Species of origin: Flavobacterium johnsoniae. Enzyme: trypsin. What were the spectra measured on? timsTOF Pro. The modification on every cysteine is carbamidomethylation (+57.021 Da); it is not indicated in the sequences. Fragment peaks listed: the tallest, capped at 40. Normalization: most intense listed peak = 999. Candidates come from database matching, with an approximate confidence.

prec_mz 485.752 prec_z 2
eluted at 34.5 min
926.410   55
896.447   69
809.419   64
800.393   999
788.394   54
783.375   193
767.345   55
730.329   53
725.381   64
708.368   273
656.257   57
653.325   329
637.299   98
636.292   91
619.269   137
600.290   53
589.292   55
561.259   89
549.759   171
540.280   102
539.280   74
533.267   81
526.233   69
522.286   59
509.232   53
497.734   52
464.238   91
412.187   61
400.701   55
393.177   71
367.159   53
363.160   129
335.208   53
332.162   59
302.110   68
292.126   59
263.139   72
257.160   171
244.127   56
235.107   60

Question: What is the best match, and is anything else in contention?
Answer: {"GIFNTYQK": 0.99}

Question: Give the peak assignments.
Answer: 539.280 y4+, 653.325 y5+, 800.393 y6+, 400.701 y6++, 533.267 b5+, 257.160 y2-H2O+, 636.292 y5-NH3+, 783.375 y6-NH3+, 896.447 y7-NH3+, 393.177 TYQ internal, 526.233 FNTY internal

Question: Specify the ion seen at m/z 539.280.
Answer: That peak, m/z 539.280, is y4+: the last 4 residues (TYQK), charge 1+.

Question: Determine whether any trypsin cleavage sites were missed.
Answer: There are none.

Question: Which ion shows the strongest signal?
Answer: The peak at m/z 800.393 is assigned to y6+, which represents the last 6 residues (FNTYQK), charge 1+.